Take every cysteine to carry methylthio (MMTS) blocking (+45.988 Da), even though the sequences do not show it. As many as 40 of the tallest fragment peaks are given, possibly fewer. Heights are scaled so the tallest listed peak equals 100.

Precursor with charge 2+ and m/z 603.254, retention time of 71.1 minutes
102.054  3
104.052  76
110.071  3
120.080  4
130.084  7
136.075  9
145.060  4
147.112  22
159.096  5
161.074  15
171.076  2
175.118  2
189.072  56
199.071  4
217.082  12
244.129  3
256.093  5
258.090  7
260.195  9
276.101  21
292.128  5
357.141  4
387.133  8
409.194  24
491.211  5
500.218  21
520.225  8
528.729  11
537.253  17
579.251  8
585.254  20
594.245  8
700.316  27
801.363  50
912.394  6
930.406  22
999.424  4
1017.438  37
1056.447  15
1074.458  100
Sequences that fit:
- MGSETYQCLK [0.99]
Modifications: only the fixed ones | Bonds covered: 9 of 9 | Source protein: Enolase (HPBE_LOCUS19274, A0A183GB30) | Residues the ladder does not order: none
Explained peaks:
147.112 y(1)
260.195 y(2)
409.194 y(3)
537.253 y(4)
700.316 y(5)
801.363 y(6)
930.406 y(7)
1017.438 y(8)
1074.458 y(9)
189.072 b(2)
276.101 b(3)
520.225 y(4)-17
912.394 y(7)-18
999.424 y(8)-18
500.218 y(8)-18^2
1056.447 y(9)-18
528.729 y(9)-18^2
258.090 b(3)-18
387.133 b(4)-18
161.074 a(2)
594.245 precursor-18^2
145.060 internal-GS
199.071 internal-SE-18
217.082 internal-SE
292.128 internal-YQ
102.054 immonium E
104.052 immonium M
136.075 immonium Y

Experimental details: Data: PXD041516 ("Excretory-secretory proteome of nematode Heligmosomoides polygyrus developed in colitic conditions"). The sample material stems from Heligmosomoides polygyrus bakeri. Sample conditions: material: excretory-secretory products; time: L4 stage (6 days post infection). Enzyme: trypsin. Spectrometer: LTQ Orbitrap Elite.